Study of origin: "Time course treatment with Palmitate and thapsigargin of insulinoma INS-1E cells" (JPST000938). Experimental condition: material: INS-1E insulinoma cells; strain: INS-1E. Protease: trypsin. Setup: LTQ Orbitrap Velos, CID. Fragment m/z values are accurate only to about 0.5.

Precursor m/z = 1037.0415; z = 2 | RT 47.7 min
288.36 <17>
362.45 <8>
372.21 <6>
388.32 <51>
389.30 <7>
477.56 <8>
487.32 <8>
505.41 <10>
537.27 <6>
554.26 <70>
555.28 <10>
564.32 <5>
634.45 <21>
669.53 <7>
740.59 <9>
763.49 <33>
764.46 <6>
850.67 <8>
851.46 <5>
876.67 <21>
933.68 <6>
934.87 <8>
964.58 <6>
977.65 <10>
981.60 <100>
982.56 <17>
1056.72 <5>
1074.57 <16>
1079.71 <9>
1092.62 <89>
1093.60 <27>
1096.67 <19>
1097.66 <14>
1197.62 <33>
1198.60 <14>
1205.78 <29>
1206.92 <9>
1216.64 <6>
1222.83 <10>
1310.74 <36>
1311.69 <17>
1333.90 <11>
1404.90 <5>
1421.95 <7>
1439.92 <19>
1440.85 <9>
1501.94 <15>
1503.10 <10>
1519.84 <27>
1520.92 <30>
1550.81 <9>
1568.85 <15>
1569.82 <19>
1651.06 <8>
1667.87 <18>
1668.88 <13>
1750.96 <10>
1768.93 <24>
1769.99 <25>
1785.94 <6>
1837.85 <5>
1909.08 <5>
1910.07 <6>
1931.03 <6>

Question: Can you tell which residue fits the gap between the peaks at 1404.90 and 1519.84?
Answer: Peak-to-peak difference 114.94; matches aspartate (D), residue mass 115.03.

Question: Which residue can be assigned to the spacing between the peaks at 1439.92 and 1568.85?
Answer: The step is 128.93; glutamate (E) has residue mass 129.04 and matches it.

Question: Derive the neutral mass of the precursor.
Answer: It comes to 2072.068 Da, via (m/z − 1.00728) × 2.

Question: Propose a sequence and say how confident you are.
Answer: [+304.2054]-TVEELTDLQADHELR
Confidence in the match: 0.99

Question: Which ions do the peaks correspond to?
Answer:
* 288.36 = y2
* 477.56 = a2
* 487.32 = b2-18
* 505.41 = b2
* 537.27 = y4-17
* 554.26 = y4
* 555.28 = y4 13C
* 634.45 = b3
* 669.53 = y5
* 740.59 = y6
* 763.49 = b4
* 764.46 = b4 13C
* 876.67 = b5
* 964.58 = y8-17
* 977.65 = b6
* 981.60 = y8
* 982.56 = y8 13C
* 1074.57 = b7-18
* 1092.62 = b7
* 1093.60 = b7 13C
* 1096.67 = y9
* 1097.66 = y9 13C
* 1197.62 = y10
* 1198.60 = y10 13C
* 1205.78 = b8
* 1206.92 = b8 13C
* 1310.74 = y11
* 1311.69 = y11 13C
* 1333.90 = b9
* 1404.90 = b10
* 1421.95 = y12-18
* 1439.92 = y12
* 1440.85 = y12 13C
* 1519.84 = b11
* 1520.92 = b11 13C
* 1550.81 = y13-18
* 1568.85 = y13
* 1667.87 = y14
* 1668.88 = y14 13C
* 1768.93 = b13-17
* 1769.99 = b13-17 13C
* 1785.94 = b13

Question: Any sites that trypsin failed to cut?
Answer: No missed cleavages.

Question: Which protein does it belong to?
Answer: Cilia- and flagella-associated protein 418 (Cfap418, Q6AY71, Rattus norvegicus), residues 190 to 204.